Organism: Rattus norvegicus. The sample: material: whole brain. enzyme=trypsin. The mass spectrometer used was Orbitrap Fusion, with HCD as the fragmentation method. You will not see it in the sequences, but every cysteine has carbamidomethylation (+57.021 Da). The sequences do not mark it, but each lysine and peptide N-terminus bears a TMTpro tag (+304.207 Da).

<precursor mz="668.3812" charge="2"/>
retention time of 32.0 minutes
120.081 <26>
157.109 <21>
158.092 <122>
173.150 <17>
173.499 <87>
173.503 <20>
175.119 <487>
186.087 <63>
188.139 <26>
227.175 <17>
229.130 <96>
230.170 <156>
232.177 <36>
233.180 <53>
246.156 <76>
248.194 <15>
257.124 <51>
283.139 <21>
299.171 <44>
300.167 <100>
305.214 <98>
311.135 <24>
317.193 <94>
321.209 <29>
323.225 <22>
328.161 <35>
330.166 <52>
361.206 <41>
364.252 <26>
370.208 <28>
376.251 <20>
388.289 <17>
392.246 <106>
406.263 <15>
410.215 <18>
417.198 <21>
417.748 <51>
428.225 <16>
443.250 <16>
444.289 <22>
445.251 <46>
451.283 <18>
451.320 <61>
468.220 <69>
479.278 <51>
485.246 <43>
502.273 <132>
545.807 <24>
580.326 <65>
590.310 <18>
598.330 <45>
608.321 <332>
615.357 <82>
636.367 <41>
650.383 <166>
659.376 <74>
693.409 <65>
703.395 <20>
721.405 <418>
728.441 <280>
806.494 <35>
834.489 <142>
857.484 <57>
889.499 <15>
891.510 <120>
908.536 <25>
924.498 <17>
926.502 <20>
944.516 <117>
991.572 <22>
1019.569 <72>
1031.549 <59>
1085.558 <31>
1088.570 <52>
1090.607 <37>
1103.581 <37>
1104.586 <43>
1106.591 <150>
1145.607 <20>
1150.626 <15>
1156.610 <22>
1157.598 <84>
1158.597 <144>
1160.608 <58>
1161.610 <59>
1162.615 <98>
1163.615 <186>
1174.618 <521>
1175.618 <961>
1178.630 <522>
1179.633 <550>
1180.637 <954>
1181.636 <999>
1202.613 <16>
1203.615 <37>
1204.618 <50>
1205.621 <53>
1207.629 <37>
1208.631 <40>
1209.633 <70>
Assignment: SSELLGQAAR 99%
Chemical formula: C50[13C]7H99N15[15N]2O19; Precursor error: -0.0 ppm; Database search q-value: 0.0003; Protein match: BLOC-1-related complex subunit 7 (Borcs7, A6JHN6)
Fragment matches: y1-H2O+ = 157.109, y1-NH3+ = 158.092, y1+ = 175.119, y2-NH3+ = 229.130, y2+ = 246.156, internal GQA = 257.124, internal LGQ = 299.171, y3-NH3+ = 300.167, whole tag = 305.214, y3+ = 317.193, internal GQAA = 328.161, internal SEL = 330.166, a1+ = 364.252, internal LGQA = 370.208, b1+ = 392.246, y4-NH3+ = 428.225, internal SELL = 443.250, y4+ = 445.251, a2+ = 451.283, b2+ = 479.278, y5-NH3+ = 485.246, y5+ = 502.273, a3+ = 580.326, b3-H2O+ = 590.310, y6-NH3+ = 598.330, b3+ = 608.321, y6+ = 615.357, precursor-H2O++ = 659.376, a4+ = 693.409, b4-H2O+ = 703.395, b4+ = 721.405, y7+ = 728.441, a5+ = 806.494, b5+ = 834.489, y8+ = 857.484, b6+ = 891.510, y9-H2O+ = 926.502, y9+ = 944.516, a7+ = 991.572, b7+ = 1019.569, b8+ = 1090.607